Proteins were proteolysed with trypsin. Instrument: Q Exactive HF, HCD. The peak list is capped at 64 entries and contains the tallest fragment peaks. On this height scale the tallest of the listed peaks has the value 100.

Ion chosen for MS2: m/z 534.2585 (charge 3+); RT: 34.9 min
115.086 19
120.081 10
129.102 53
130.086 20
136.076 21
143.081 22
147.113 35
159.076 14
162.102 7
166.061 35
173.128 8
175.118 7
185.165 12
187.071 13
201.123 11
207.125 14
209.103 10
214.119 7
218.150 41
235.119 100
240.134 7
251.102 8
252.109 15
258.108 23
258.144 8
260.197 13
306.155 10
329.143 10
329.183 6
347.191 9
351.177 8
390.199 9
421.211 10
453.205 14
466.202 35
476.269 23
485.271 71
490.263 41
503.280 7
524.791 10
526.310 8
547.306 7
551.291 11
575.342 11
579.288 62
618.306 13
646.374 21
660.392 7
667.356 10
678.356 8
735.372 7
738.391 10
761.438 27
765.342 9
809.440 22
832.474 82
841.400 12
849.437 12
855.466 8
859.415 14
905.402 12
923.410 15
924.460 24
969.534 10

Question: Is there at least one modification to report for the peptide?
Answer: Yes, report oxidation on M9.

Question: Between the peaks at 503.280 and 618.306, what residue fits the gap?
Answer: The match is aspartate (D): gap 115.026, residue mass 115.027.

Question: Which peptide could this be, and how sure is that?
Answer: HNVDLVGTM[Oxidation]DLNEK (99%)

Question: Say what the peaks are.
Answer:
147.113,y1
390.199,y3
503.280,y4
618.306,y5
765.342,y6
923.410,y8
252.109,b2
351.177,b3
466.202,b4
579.288,b5
678.356,b6
735.372,b7
129.102,y1-H2O
130.086,y1-NH3
258.144,y2-H2O
485.271,y4-H2O
859.415,y8-CH4SO
905.402,y8-H2O
453.205,y8-H2O++
551.291,a5
329.143,internal-NVD

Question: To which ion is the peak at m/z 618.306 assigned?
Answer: It is y5 at m/z 618.306: the last 5 residues (DLNEK), charge 1+.

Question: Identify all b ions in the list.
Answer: b2, b3, b4, b5, b6 and b7.

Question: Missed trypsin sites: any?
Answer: Zero missed sites.